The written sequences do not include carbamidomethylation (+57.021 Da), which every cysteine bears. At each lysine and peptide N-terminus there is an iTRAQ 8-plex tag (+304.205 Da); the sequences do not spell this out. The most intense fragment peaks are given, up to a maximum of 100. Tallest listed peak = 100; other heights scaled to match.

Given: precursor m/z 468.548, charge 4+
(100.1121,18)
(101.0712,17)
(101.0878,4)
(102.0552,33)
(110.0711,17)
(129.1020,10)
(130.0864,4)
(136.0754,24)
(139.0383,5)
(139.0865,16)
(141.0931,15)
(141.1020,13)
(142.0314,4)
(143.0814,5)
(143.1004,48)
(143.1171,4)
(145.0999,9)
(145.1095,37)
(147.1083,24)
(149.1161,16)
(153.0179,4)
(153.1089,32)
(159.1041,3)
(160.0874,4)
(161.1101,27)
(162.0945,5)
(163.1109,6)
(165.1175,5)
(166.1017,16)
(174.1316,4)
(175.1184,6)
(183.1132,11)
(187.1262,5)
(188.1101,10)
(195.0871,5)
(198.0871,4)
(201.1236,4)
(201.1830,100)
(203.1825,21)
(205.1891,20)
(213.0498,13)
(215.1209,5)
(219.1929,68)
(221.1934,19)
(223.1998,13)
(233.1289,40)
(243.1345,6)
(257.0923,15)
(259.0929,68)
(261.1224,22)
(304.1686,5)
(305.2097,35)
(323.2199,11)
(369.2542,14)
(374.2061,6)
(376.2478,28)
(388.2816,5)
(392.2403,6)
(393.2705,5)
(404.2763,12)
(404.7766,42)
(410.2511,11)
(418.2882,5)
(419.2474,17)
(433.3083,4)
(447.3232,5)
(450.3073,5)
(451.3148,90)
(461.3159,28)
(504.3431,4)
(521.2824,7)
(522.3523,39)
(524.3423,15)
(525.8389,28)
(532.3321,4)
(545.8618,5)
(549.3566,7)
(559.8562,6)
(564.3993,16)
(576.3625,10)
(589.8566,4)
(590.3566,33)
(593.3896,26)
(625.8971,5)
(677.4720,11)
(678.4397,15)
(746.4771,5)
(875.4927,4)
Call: AKLEEVAAK
Chance of being right: 99%
Mods: only the fixed ones
Formula: C63[13C]21H147N20[15N]3O23
Calculated mass: 1870.1656 Da
Cleavages seen: 8 of 8
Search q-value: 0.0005
Protein: Arginine kinase 1 (Argk1, P48610)
Protein positions: 295-303
Taxon: Drosophila melanogaster
Precursor neutral mass: 1870.163 Da
Stretches of unproven order: none
Fragment assignments: 451.3148 = y1; 404.7766 = b2²⁺; 522.3523 = y2; 305.2097 = tag ion; 590.3566 = b5²⁺; 102.0552 = immonium E; 461.3159 = b3²⁺; 525.8389 = b4²⁺; 376.2478 = b1; 593.3896 = y3; 576.3625 = y3-NH3; 433.3083 = y1-H2O; 504.3431 = y2-H2O

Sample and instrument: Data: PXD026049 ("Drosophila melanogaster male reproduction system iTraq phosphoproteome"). Organism(s): Drosophila melanogaster. Conditions of this sample: material: male reproductive system (testis, accessory gland, ejaculatory duct, ejaculatory bulb); extract: TiO2 phosphopeptide enrichment; mixed conditions: Wolbachia wMel-infected and uninfected males, 3 replicates each. Proteolytic enzyme: trypsin. For these measurements the instrument was Q Exactive HF and fragmentation was done by HCD.